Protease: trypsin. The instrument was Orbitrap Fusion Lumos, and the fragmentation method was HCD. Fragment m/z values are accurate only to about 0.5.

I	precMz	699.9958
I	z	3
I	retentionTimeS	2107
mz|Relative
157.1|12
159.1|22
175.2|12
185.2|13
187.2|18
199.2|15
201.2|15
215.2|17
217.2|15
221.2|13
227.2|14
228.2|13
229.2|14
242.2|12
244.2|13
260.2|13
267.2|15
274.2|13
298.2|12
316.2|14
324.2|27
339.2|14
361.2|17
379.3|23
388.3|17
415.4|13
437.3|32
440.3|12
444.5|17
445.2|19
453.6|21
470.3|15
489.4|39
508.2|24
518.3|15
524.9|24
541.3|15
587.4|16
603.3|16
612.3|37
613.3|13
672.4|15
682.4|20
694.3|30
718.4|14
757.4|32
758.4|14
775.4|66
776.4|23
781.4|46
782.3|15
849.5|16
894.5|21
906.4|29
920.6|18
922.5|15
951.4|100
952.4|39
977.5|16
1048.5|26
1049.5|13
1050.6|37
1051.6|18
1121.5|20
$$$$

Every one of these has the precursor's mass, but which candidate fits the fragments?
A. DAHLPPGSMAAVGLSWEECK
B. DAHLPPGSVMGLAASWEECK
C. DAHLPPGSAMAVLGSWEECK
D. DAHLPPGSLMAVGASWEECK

A.

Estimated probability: 0.99
Ion assignments: y8 (951.4), b8 (775.4), y6 (781.4), b10++ (489.4), y8 isotope (952.4), y9 (1050.6), b8-H2O (757.4), b4 (437.3), y5 (694.3), b9 (906.4), b3 (324.2), b11 (1048.5), b11++ (524.9), y4 (508.2), y3 or b8-H2O++ (379.3), b8 isotope (776.4), imm. W (159.1), y7 (894.5), y10 (1121.5), b2 (187.2), y9 isotope (1051.6), y3-H2O (361.2), b8++ (388.3), b10 (977.5), y6 isotope (782.3), b6++ (316.2), b8-H2O isotope (758.4), b11 isotope (1049.5)